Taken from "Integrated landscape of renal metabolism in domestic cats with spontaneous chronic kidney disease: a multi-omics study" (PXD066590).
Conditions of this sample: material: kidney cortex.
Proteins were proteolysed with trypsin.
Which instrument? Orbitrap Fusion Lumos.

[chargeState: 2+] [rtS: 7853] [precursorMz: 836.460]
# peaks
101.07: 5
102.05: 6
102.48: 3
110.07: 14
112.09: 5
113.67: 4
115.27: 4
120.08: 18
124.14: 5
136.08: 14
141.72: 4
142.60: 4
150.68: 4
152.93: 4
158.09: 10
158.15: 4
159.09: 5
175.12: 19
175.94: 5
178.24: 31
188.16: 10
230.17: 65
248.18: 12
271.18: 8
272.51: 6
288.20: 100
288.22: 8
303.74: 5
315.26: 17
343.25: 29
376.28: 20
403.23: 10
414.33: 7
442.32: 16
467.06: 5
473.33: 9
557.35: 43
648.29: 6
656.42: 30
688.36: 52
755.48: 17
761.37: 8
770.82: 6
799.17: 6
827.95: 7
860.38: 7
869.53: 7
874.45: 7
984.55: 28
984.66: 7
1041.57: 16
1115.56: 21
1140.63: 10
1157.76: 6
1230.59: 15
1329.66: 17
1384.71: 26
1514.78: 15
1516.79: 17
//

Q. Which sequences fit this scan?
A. (+229.16)-LVDVVNDGVEDLR - very strong

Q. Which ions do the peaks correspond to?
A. 175.12 [y1 +R] | 288.20 [y2 +L] | 403.23 [y3 +D] | 688.36 [y6 +GVE] | 1115.56 [y10] | 1230.59 [y11 +D] | 1329.66 [y12 +V] | 343.25 [b1 +(+229.16)-L] | 442.32 [b2 +V] | 557.35 [b3 +D] | 656.42 [b4 +V] | 755.48 [b5 +V] | 869.53 [b6 +N] | 984.55 [b7 +D] | 1041.57 [b8 +G] | 1140.63 [b9 +V] | 1384.71 [b11 +ED] | 158.09 [y1-NH3] | 271.18 [y2-NH3] | 315.26 [a1] | 414.33 [a2] | 827.95 [precursor-NH3^2] | 102.05 [imm. E] | 112.09 [imm. R-NH3] | 230.17 [cleaved tag]

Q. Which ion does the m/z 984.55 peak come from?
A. The peak at m/z 984.55 is assigned to b7, which represents the first 7 residues (LVDVVND), charge 1+.

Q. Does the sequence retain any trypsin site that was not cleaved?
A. There are none.